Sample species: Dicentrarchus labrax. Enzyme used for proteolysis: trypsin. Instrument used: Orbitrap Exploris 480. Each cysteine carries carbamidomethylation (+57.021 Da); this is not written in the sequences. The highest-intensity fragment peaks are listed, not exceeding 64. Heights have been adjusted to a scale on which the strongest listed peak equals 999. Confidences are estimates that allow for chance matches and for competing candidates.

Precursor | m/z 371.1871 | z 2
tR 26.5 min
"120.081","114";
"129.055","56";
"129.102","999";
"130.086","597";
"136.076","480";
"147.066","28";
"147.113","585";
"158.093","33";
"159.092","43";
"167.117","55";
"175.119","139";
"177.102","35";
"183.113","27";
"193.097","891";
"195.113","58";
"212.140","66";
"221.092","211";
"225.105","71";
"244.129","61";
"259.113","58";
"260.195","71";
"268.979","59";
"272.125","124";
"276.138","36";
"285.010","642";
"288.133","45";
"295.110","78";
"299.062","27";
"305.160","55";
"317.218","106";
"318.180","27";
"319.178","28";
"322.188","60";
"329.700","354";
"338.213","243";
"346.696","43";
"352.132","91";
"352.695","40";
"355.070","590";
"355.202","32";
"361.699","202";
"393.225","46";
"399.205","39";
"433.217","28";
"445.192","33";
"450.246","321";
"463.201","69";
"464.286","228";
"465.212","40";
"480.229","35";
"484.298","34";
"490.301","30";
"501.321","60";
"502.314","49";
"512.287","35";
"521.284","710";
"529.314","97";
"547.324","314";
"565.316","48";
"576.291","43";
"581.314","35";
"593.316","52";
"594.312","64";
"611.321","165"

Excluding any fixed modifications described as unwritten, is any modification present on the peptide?
No, nothing to report.

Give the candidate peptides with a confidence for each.
1. GYAGAFR (prob. 0.99)

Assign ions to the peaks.
immonium F at 120.081; immonium Y at 136.076; y1-NH3 at 158.093; y1 at 175.119; a2 at 193.097; b2 at 221.092; y2-NH3 at 305.160; y2 at 322.188; y3 at 393.225; y4-NH3 at 433.217; y4 at 450.246; y5 at 521.284

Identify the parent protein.
Serotransferrin (A0A8C4EL87), residues 555 to 561; the same sequence is also encoded elsewhere (other genes: 6).

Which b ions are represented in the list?
b2.

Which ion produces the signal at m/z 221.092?
Ion: b2. m/z: 221.092. Corresponds to the first 2 residues (GY), charge 1+.

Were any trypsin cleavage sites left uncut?
The peptide contains none.